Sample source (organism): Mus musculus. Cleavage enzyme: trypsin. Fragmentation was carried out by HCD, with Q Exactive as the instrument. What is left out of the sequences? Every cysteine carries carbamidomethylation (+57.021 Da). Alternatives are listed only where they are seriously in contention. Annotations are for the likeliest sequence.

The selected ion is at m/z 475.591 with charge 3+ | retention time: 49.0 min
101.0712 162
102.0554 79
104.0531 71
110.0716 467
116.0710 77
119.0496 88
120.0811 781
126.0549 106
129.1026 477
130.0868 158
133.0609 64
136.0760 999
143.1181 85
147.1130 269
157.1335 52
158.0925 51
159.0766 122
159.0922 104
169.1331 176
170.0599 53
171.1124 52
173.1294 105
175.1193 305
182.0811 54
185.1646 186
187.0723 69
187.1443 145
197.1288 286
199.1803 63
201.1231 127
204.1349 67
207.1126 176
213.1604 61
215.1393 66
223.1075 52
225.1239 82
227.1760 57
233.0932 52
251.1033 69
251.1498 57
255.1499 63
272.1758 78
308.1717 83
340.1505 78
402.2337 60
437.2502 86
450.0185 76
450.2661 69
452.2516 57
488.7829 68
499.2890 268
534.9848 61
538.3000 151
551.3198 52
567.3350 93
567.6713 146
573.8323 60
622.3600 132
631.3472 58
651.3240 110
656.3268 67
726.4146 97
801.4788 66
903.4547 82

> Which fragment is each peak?
136.08 imm. Y | 129.10 y(1)-H2O+ | 110.07 imm. H | 147.11 y(1)+ | 499.29 y(5)+ | 101.07 imm. Q | 130.09 y(1)-NH3+ | 726.41 y(7)+ | 308.17 GLH internal | 251.10 a(2)+ | 488.78 y(9)++ | 204.13 y(2)+ | 573.83 y(11)++ | 402.23 y(4)+ | 631.35 y(12)++

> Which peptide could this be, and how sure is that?
YDGLHIVQPPTGK
Estimated confidence: 99%

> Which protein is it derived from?
UBX domain-containing protein 2B (Ubxn2b, Q0KL01), residues 71 to 83.

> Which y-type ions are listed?
y1, y2, y4, y5, y7, y9, y11 and y12.

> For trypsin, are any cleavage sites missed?
It has none.